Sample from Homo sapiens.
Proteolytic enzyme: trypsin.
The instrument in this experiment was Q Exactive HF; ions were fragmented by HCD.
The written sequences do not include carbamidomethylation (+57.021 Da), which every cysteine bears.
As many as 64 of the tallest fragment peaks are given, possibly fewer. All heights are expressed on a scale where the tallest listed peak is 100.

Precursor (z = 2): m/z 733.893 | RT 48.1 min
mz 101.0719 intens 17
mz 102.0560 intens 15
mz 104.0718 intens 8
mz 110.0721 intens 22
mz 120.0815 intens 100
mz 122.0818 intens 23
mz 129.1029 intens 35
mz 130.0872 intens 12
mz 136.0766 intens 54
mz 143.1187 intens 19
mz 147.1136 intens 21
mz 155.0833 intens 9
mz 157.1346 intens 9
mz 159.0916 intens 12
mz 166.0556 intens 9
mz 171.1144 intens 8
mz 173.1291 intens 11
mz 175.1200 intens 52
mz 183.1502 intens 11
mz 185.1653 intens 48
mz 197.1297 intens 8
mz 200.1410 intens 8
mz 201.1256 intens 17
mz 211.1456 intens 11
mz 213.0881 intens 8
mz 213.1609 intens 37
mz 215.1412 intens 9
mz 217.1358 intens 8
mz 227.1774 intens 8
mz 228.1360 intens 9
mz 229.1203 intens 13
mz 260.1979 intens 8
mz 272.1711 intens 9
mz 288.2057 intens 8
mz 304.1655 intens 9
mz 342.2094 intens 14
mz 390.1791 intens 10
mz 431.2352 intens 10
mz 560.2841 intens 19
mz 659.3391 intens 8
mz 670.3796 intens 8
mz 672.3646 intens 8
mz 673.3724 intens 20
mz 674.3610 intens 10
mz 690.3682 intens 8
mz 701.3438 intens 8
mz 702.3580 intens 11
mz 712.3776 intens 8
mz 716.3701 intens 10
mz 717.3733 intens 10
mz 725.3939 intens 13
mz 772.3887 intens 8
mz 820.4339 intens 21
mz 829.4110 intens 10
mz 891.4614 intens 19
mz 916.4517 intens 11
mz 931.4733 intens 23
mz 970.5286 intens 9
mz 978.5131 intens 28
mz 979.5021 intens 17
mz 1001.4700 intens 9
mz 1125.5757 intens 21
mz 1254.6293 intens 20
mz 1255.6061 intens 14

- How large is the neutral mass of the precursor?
  The value is 1465.771 Da, the product of (m/z − 1.00728) and 2.

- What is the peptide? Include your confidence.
  LVEFSAFLEQQR (99%)

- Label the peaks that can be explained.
  101.0719 imm. Q, 102.0560 imm. E, 120.0815 imm. F, 175.1200 y1, 185.1653 a2, 213.1609 b2, 342.2094 b3, 431.2352 y3, 560.2841 y4, 673.3724 y5, 820.4339 y6, 891.4614 y7, 978.5131 y8, 1125.5757 y9, 1254.6293 y10